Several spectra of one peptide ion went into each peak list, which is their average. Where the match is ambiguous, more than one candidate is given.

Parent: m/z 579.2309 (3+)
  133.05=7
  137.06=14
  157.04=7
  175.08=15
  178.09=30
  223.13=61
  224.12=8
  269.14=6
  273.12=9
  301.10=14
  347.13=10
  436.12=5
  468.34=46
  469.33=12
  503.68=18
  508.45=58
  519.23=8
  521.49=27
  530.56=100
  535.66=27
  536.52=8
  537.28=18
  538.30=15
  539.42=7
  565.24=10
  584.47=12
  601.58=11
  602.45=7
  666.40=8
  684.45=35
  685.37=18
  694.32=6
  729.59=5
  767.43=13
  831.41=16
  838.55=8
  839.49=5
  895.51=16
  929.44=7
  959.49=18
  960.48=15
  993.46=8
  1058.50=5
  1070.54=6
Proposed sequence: YSNADQGAM(+15.99)FS(+79.97)PSHK
Estimated probability: 0.95
Close rivals: none found
PTMs: oxidation on M9 and phosphorylation on S11 | Chemical formula: C70H103N20O28PS | Residues whose order the peaks leave open: Y1-A4, D5-A8, M9-S11, P12-K15
Matched peaks:
a2 223.13
y4 468.34
y6-H3PO4 684.45
y6-H3PO4 13C 685.37
y9-H3PO4 959.49
y5-H3PO4 537.28
y7-H3PO4 831.41
y4 13C 469.33
y10-H2O^2 584.47
b3-H2O 347.13
y7 929.44
y5-H3PO4^2 269.14
y13-H3PO4^2 694.32
b4 436.12

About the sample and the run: The sample is from Zea mays. Frag. method: HCD. Fragment m/z values are accurate only to about 0.5.